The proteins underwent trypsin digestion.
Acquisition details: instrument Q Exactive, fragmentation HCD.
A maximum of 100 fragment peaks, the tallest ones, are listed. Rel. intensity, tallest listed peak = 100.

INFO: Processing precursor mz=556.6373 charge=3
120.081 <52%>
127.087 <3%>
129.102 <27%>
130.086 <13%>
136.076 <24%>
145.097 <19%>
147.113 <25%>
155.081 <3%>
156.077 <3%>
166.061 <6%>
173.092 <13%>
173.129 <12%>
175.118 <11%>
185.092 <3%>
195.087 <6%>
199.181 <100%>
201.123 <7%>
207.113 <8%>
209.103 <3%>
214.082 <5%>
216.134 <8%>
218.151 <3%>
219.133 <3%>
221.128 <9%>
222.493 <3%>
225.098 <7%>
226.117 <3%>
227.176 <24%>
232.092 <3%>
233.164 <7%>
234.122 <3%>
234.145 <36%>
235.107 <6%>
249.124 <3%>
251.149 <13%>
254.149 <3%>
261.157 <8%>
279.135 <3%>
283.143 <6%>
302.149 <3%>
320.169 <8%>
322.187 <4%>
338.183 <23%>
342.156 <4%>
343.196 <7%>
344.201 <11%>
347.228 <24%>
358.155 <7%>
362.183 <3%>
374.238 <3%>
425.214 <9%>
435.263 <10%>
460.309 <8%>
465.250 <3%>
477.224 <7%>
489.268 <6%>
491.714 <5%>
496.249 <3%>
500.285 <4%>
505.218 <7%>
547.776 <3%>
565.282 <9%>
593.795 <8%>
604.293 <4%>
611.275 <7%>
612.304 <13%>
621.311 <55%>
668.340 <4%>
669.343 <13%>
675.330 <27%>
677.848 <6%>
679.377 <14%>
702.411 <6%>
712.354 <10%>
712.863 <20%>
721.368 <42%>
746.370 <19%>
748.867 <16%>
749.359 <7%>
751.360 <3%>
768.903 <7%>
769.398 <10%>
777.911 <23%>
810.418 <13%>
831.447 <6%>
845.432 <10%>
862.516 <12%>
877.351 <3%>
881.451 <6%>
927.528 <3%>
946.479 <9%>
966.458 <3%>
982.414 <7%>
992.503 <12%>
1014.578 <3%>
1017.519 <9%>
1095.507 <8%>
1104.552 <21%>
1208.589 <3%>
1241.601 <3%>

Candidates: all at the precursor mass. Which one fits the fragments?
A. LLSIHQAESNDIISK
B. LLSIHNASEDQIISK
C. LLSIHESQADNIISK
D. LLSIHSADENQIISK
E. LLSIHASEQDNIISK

(D)

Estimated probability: 0.99
Ion assignments: [(129.10, "y1-H2O+"), (130.09, "y1-NH3+"), (147.11, "y1+"), (173.13, "int LS-CO"), (199.18, "a2+"), (201.12, "int LS"), (216.13, "y2-H2O+"), (225.10, "int HS"), (227.18, "b2+"), (234.15, "y2+"), (251.15, "int IH"), (320.17, "int SIH-H2O"), (338.18, "int SIH"), (343.20, "y6-NH3++"), (347.23, "y3+"), (425.21, "int SIHS"), (460.31, "y4+"), (612.30, "y11-H2O++"), (621.31, "y11++"), (669.34, "y12-NH3++"), (677.85, "y12++"), (702.41, "y6+"), (712.35, "y13-H2O++"), (712.86, "y13-NH3++"), (721.37, "y13++"), (768.90, "y14-H2O++"), (769.40, "y14-NH3++"), (777.91, "y14++"), (831.45, "y7+"), (946.48, "y8+"), (1017.52, "y9+"), (1104.55, "y10+"), (1208.59, "b11+"), (1241.60, "y11+")]
Likely interfering peptide: ATFYGHFVAGEDQVK (3+), giving b2+ 173.09, y3+ 374.24, y4+ 489.27, y6+ 675.33, y7+ 746.37, y8+ 845.43, y9+ 992.50